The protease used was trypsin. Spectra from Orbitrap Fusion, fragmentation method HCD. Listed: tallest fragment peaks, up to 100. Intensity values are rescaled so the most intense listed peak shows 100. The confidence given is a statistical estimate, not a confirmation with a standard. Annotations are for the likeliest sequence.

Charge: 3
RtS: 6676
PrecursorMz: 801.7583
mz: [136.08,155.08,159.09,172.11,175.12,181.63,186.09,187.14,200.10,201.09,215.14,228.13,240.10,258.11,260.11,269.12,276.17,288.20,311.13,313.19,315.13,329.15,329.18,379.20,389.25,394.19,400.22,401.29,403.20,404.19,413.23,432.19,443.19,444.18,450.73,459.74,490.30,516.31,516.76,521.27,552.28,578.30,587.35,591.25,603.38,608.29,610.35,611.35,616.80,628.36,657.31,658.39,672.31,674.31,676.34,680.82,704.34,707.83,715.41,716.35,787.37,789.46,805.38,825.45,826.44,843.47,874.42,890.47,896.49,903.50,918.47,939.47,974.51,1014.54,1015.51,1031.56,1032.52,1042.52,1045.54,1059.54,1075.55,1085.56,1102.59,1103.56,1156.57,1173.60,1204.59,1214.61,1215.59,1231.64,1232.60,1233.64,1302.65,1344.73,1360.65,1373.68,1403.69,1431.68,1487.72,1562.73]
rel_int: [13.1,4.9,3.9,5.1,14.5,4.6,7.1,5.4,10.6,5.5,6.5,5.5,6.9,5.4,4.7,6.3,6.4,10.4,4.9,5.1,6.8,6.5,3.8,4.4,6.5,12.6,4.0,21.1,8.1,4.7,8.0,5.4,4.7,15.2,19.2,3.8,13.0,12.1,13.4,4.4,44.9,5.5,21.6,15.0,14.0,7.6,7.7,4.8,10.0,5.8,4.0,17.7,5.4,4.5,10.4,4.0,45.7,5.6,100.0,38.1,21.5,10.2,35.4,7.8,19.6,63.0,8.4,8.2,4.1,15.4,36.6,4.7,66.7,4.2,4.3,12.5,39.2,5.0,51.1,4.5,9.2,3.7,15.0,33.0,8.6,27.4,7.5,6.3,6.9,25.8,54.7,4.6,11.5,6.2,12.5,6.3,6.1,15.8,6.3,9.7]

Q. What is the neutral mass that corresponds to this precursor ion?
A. 2402.253 Da, from (m/z − 1.00728) × 3.

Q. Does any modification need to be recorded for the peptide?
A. The answer is no.

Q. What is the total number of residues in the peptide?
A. Number of residues: 21.

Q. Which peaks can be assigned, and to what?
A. 136.08: Imm-Y | 159.09: Imm-W | 172.11: a2 | 175.12: y1 | 200.10: b2 | 276.17: y2 | 313.19: b3 | 389.25: y3 | 490.30: y4 | 603.38: y5 | 610.35: b6-H2O | 628.36: b6 | 789.46: y6 | 896.49: b9 | 903.50: y7 | 1014.54: y8-NH3 | 1031.56: y8 | 1042.52: b10-NH3 | 1059.54: b10 | 1085.56: y9-NH3 | 1102.59: y9 | 1214.61: y10-NH3 | 1231.64: y10 | 1344.73: y11

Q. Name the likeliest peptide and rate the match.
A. QAITLTPGNYIEAQNWLTITR - 0.99

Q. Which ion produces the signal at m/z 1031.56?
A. The ion observed at m/z 1031.56 is y8. It represents the last 8 residues (QNWLTITR), charge 1+.

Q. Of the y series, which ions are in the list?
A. y1, y2, y3, y4, y5, y6, y7, y8, y9, y10 and y11.

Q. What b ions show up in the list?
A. b2, b3, b6, b9 and b10.